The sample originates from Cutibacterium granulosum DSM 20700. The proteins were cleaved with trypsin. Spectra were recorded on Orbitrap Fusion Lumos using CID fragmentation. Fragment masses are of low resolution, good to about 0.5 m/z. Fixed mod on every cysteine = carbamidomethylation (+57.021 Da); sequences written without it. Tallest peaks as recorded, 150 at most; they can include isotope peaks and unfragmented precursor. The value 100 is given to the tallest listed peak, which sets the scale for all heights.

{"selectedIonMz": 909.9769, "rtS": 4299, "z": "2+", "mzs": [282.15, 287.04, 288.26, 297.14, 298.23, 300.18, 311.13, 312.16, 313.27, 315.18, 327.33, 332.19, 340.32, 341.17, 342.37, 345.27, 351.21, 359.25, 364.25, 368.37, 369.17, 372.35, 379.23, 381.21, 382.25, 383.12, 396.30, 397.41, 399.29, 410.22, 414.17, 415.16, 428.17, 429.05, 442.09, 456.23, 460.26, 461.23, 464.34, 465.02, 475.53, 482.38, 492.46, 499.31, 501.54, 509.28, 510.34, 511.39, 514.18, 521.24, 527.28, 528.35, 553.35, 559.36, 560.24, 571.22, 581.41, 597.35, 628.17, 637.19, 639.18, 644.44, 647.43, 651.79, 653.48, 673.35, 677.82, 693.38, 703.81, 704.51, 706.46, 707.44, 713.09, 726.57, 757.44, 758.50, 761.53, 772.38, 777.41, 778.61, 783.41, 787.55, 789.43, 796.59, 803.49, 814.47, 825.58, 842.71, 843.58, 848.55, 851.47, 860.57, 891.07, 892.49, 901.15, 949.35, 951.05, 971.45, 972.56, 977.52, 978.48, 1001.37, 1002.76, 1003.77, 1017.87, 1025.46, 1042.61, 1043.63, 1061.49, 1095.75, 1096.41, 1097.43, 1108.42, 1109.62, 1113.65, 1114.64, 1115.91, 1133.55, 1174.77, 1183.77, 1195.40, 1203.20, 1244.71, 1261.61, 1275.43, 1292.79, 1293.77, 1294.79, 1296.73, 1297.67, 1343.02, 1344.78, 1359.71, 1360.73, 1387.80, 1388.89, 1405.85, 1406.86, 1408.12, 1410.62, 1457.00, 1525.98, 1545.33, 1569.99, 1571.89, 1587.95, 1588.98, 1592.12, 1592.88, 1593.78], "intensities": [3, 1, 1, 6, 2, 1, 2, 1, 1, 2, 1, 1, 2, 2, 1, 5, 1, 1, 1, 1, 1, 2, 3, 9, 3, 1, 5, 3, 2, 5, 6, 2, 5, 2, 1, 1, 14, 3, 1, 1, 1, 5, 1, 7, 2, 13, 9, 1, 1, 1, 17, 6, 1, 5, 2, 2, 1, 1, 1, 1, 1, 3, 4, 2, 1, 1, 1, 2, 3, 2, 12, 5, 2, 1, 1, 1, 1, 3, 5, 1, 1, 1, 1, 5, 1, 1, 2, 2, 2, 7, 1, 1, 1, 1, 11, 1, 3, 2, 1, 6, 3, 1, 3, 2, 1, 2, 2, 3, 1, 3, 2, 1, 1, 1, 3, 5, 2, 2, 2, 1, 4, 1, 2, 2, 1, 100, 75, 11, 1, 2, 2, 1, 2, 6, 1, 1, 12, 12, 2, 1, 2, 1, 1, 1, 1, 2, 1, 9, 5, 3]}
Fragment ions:
  297.14 b3-H2O+
  315.18 b3+
  345.27 y3+
  396.30 b4-H2O+
  414.17 b4+
  460.26 y4+
  461.23 y4+ isotope
  499.31 a5+
  509.28 b5-H2O+
  527.28 b5+
  528.35 b5+ isotope
  559.36 y5+
  560.24 y5+ isotope
  706.46 y6+
  707.44 y6+ isotope
  777.41 y7+
  778.61 y7+ isotope
  796.59 y15++
  848.55 y8+
  901.15 p-H2O++
  977.52 y9+
  978.48 y9+ isotope
  1042.61 b10+
  1113.65 b11+
  1292.79 y12+
  1293.77 y12+ isotope
  1405.85 y13+
  1406.86 y13+ isotope
  1587.95 b15+
  1588.98 b15+ isotope
Matches: {"VQSVLPSMEAAFVDIGR": 0.99}
PTMs: none
Share of listed intensity explained: 59%
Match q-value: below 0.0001
Species: Cutibacterium granulosum
Stretches of unproven order: V1-Q2, P6-M8, G16-R17